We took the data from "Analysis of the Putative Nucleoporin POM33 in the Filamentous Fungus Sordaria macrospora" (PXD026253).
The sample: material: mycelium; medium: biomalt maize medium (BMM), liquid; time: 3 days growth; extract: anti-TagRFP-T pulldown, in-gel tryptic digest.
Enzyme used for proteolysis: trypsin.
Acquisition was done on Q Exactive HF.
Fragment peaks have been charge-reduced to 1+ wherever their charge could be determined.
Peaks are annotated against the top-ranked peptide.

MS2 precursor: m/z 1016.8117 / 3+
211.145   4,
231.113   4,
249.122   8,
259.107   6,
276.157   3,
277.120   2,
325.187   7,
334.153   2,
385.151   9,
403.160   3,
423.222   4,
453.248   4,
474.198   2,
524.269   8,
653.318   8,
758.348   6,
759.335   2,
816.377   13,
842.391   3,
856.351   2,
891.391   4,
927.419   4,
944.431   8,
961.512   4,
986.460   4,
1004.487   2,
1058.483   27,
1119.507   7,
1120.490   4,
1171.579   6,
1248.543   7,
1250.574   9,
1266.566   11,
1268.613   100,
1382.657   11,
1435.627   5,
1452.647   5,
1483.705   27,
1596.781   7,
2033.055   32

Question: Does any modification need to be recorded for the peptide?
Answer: Nope.

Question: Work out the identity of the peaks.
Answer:
1268.613 y(10)
1483.705 y(12)
1058.483 y(8)
816.377 y(6)
1382.657 y(11)
1266.566 b(12)
249.122 a(2)
944.431 y(7)
524.269 y(4)
653.318 y(5)
1119.507 b(11)
1248.543 b(12)-H2O
325.187 internal-NPL
1596.781 y(13)
1171.579 y(9)
758.348 b(8)-H2O
259.107 b(2)-H2O
1452.647 b(13)
1435.627 b(13)-NH3
986.460 b(10)-H2O
423.222 y(3)
453.248 internal-PLNQ
891.391 b(9)
211.145 internal-PL
927.419 y(7)-NH3
403.160 b(4)-H2O
276.157 y(2)
277.120 b(2)
1004.487 b(10)
759.335 b(8)-NH3
474.198 b(5)-H2O

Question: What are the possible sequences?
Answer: EFGSAGNLDIDFWITNPLNQYETFEK (firm, 99%)

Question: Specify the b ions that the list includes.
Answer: b2, b9, b10, b11, b12 and b13.

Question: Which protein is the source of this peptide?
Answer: GOLD domain-containing protein (SMACR_01608, A0A8S9A1G2), residues 54 to 79.